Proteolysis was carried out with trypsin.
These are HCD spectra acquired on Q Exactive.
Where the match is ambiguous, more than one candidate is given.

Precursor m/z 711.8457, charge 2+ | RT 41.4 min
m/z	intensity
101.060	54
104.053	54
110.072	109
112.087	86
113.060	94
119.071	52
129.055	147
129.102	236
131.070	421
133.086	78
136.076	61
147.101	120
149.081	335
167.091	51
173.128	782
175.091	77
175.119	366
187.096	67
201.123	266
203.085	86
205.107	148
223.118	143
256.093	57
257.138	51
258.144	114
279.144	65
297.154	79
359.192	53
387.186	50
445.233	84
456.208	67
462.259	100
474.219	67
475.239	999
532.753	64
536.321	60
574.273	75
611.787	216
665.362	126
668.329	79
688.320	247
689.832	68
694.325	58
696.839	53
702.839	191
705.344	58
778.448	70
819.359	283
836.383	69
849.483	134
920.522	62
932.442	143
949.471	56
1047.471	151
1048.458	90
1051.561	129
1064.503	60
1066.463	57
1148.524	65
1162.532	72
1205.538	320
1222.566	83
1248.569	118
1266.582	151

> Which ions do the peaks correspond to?
m/z 104.053: imm M
m/z 112.087: imm R-17
m/z 173.128: a2
m/z 175.119: y1
m/z 201.123: b2
m/z 258.144: b3
m/z 359.192: b4
m/z 387.186: int LGTD
m/z 445.233: y3-17
m/z 456.208: b5-18
m/z 462.259: y3
m/z 474.219: b5
m/z 475.239: y7^2+
m/z 532.753: y8^2+
m/z 574.273: y4-17
m/z 611.787: y10^2+
m/z 668.329: y11^2+
m/z 688.320: y5-17
m/z 702.839: prec-18^2+
m/z 705.344: y5
m/z 819.359: y6-17
m/z 836.383: y6
m/z 932.442: y7-17
m/z 949.471: y7
m/z 1047.471: y8-17
m/z 1064.503: y8
m/z 1148.524: y9-17
m/z 1205.538: y10-17
m/z 1222.566: y10
m/z 1248.569: b11

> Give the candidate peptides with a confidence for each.
SLGTDLMNEMRR
Conf.: firm

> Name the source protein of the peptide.
Integrin beta-1 (ITGB1, P05556), residues 164 to 175.

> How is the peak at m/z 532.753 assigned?
The ion observed at m/z 532.753 is y8^2+. It represents the last 8 residues (DLMNEMRR), charge 2+.